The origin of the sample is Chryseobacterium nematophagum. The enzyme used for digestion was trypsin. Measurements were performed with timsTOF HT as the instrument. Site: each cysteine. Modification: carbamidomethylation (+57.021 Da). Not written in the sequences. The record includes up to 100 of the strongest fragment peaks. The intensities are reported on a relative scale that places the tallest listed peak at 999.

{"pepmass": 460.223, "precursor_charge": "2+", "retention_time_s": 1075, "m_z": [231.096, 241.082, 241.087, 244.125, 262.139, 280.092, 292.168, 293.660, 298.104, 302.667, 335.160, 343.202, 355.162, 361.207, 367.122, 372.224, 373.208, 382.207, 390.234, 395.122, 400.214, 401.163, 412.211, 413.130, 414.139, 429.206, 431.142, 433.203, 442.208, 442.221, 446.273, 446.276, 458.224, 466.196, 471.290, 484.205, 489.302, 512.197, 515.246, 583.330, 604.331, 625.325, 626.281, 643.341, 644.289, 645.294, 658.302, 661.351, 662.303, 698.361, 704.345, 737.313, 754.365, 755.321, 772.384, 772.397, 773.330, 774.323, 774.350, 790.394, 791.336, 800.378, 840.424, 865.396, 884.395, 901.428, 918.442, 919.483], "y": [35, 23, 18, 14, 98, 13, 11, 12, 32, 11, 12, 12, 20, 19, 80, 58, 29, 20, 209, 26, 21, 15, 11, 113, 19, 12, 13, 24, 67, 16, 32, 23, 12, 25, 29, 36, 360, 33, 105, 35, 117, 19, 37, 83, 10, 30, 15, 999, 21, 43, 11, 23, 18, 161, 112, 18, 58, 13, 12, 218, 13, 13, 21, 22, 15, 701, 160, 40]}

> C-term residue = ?
Lysine (K).

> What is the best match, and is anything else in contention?
EEGDVKDK
Estimated probability: 0.99
Could also be: n/a

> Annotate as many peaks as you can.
{"231.096": "a2", "241.082": "b2-H2O", "244.125": "y2-H2O", "262.139": "y2", "293.660": "y5-H2O++", "298.104": "b3-H2O", "302.667": "y5++", "372.224": "y3-H2O", "373.208": "y3-NH3", "390.234": "y3", "401.163": "internal EGDV", "413.130": "b4-H2O", "431.142": "b4", "458.224": "internal DVKD", "471.290": "y4-H2O", "489.302": "y4", "512.197": "b5-H2O", "604.331": "y5", "643.341": "y6-H2O", "658.302": "b6", "661.351": "y6", "755.321": "b7-H2O", "772.384": "y7-H2O", "773.330": "b7", "790.394": "y7"}